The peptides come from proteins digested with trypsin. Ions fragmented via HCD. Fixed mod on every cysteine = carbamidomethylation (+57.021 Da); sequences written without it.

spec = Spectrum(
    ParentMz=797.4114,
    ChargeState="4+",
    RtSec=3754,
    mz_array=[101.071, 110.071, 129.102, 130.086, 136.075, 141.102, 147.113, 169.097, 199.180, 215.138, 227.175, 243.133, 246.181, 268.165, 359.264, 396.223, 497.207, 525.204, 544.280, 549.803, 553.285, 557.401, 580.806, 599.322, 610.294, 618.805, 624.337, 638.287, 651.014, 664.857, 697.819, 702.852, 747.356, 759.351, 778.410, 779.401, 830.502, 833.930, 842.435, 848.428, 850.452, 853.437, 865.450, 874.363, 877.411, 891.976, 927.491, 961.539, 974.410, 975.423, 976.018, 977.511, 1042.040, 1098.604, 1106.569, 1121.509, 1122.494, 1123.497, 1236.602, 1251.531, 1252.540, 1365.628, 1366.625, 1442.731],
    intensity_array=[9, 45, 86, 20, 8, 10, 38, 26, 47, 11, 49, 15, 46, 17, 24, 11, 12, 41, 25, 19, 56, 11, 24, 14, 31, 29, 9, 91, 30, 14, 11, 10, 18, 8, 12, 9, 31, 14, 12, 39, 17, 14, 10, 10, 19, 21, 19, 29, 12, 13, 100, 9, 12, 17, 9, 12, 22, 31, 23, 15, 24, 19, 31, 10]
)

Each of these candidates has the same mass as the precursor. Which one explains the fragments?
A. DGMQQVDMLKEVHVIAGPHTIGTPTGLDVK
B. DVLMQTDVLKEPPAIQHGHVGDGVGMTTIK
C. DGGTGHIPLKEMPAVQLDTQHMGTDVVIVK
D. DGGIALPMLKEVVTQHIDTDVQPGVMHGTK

Choice C, DGGTGHIPLKEMPAVQLDTQHMGTDVVIVK. b and y ions matched to peaks: 3 for A, 2 for B, 24 for C and 2 for D.

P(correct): 99%
Assignments: 101.07 Q immonium; 110.07 H immonium; 129.10 y(1)-H2O+; 130.09 y(1)-NH3+; 141.10 PA-CO internal; 147.11 y(1)+; 169.10 PA internal; 246.18 y(2)+; 268.17 PAV internal; 359.26 y(3)+; 396.22 PAVQ internal; 497.21 a(6)+; 525.20 b(6)+; 544.28 b(11)-H2O++; 549.80 y(10)++; 553.29 b(11)++; 557.40 y(5)+; 599.32 PLKEM internal; 610.29 b(12)-NH3++; 618.81 b(12)++; 624.34 PAVQLD internal; 638.29 b(7)+; 651.01 y(18)+++; 702.85 b(14)++; 778.41 y(14)++; 830.50 y(8)+; 833.93 y(15)-NH3++; 842.44 y(15)++; 848.43 b(9)+; 850.45 y(23)+++; 877.41 b(25)+++; 891.98 y(16)++; 927.49 y(17)++; 961.54 y(9)+; 976.02 y(18)++; 1098.60 y(10)+; 1236.60 b(12)+; 1442.73 y(13)+